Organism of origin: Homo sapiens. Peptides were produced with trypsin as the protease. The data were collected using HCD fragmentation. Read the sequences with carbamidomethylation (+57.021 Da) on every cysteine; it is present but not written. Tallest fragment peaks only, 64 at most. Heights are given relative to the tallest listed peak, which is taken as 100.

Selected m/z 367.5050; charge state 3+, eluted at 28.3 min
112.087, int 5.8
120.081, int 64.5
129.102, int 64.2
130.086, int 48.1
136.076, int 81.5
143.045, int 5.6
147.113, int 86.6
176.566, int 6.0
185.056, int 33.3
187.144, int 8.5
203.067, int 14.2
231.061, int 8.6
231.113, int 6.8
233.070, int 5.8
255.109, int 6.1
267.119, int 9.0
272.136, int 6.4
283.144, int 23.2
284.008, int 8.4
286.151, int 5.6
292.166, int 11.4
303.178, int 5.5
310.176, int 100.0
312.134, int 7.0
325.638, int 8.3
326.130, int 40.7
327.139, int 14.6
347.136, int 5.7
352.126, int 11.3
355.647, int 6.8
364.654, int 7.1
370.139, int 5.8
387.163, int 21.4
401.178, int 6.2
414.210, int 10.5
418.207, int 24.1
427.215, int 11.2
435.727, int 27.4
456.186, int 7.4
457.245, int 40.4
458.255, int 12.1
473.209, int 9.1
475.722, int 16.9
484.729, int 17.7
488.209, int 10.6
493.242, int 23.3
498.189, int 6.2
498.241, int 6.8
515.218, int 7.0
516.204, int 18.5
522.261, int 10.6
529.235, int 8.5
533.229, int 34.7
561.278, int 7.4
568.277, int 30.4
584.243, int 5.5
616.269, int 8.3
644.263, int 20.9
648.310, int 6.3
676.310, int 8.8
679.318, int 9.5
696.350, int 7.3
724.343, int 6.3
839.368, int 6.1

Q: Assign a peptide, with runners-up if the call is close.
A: {"DDREQFYK": "almost certain"}

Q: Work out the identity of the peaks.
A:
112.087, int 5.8 [imm. R-NH3]
120.081, int 64.5 [imm. F]
129.102, int 64.2 [y1-H2O]
130.086, int 48.1 [y1-NH3]
136.076, int 81.5 [imm. Y]
143.045, int 5.6 [none]
147.113, int 86.6 [y1]
176.566, int 6.0 [none]
185.056, int 33.3 [none]
187.144, int 8.5 [none]
203.067, int 14.2 [a2]
231.061, int 8.6 [b2]
231.113, int 6.8 [none]
233.070, int 5.8 [none]
255.109, int 6.1 [none]
267.119, int 9.0 [none]
272.136, int 6.4 [int(DR)]
283.144, int 23.2 [none]
284.008, int 8.4 [none]
286.151, int 5.6 [int(RE)]
292.166, int 11.4 [y2-H2O]
303.178, int 5.5 [none]
310.176, int 100.0 [y2]
312.134, int 7.0 [none]
325.638, int 8.3 [none]
326.130, int 40.7 [none]
327.139, int 14.6 [none]
347.136, int 5.7 [none]
352.126, int 11.3 [none]
355.647, int 6.8 [none]
364.654, int 7.1 [none]
370.139, int 5.8 [b3-NH3]
387.163, int 21.4 [b3]
401.178, int 6.2 [int(DRE)]
414.210, int 10.5 [int(REQ)]
418.207, int 24.1 [none]
427.215, int 11.2 [y6-NH3++]
435.727, int 27.4 [y6++]
456.186, int 7.4 [none]
457.245, int 40.4 [y3]
458.255, int 12.1 [none]
473.209, int 9.1 [none]
475.722, int 16.9 [none]
484.729, int 17.7 [y7-NH3++]
488.209, int 10.6 [a4]
493.242, int 23.3 [y7++]
498.189, int 6.2 [none]
498.241, int 6.8 [none]
515.218, int 7.0 [none]
516.204, int 18.5 [b4]
522.261, int 10.6 [none]
529.235, int 8.5 [int(DREQ)]
533.229, int 34.7 [none]
561.278, int 7.4 [int(REQF)]
568.277, int 30.4 [y4-NH3]
584.243, int 5.5 [none]
616.269, int 8.3 [a5]
644.263, int 20.9 [b5]
648.310, int 6.3 [none]
676.310, int 8.8 [none]
679.318, int 9.5 [none]
696.350, int 7.3 [none]
724.343, int 6.3 [none]
839.368, int 6.1 [none]

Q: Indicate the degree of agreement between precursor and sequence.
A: By calculation the m/z is 367.5051, which means an error of -0.2 ppm.

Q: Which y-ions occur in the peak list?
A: y1, y2, y3, y6 and y7.

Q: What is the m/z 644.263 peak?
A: m/z 644.263 corresponds to b5, i.e. the first 5 residues (DDREQ), charge 1+.